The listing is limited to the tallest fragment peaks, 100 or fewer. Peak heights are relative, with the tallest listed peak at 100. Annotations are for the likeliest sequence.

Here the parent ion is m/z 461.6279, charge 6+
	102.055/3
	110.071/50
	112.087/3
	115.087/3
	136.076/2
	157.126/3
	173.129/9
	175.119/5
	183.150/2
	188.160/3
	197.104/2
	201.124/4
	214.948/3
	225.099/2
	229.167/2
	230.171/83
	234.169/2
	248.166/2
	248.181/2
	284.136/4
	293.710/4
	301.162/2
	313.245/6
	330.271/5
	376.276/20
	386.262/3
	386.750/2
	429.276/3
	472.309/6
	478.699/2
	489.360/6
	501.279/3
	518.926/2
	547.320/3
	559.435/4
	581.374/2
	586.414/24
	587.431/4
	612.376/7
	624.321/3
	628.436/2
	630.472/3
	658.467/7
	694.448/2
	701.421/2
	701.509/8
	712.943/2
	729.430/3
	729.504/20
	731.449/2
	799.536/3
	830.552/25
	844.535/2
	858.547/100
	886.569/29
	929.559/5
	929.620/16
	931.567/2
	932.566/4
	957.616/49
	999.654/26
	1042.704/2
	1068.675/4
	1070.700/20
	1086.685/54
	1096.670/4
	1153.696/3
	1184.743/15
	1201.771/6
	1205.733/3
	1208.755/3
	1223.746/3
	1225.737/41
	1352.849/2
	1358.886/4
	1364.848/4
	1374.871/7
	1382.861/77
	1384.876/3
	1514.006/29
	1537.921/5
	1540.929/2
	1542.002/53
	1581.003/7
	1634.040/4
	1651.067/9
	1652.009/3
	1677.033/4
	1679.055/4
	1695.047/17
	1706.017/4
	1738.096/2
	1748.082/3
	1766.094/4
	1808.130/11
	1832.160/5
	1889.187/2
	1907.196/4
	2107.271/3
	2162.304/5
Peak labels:
858.547	b4
230.171	whole tag
1086.685	y8
1542.002	b8
110.071	imm(H)
957.616	b5
1514.006	a8
886.569	y6
999.654	y7
830.552	a4
586.414	y3
376.276	y1
729.504	b3
1070.700	b6
1695.047	y11
929.620	a5
1184.743	b7
1808.130	y12
173.129	int SL-CO
1651.067	a9
701.509	a3
612.376	y9++
658.467	b2
1581.003	y10
472.309	int NK[+229.1629]
489.360	y2
2162.304	b14-NH3
201.124	int SL
1068.675	y8-H2O
559.435	a1
1679.055	b9
587.431	b1
293.710	y3++
1766.094	b10
1907.196	y13
1677.033	y11-H2O
1748.082	b10-H2O
630.472	a2
1223.746	y9
1205.733	y9-H2O
102.055	imm(E)
2107.271	y15
799.536	y5
112.087	imm(R-NH3)
301.162	int SGR
1042.704	a6
225.099	int HS
197.104	int HS-CO
1889.187	y13-H2O
1738.096	a10
Proposed sequence: [+229.1629]-K[+229.1629]AAEVLNK[+229.1629]HSLSGRPLK[+229.1629]
Chance of being right: 0.99
Modifications: a TMT 6/10/11-plex tag on the N-terminus, a TMT 6/10/11-plex tag on K1, a TMT 6/10/11-plex tag on K8 and a TMT 6/10/11-plex tag on K17 | Elemental formula: C113[13C]16H222N30[15N]4O31 | Bonds covered: 15 of 16 | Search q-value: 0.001 | From protein: Heterogeneous nuclear ribonucleoprotein M (HNRNPM, P52272) | Residues: 127-143 | Order not shown by the fragments: G13-R14

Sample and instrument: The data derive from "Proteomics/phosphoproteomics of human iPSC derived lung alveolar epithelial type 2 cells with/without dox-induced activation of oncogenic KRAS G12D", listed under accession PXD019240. Species: Homo sapiens. Protease for the digest: trypsin. Instrument = Q Exactive HF-X. Processing: isotope clusters collapsed and converted to charge 1; other peaks left as measured.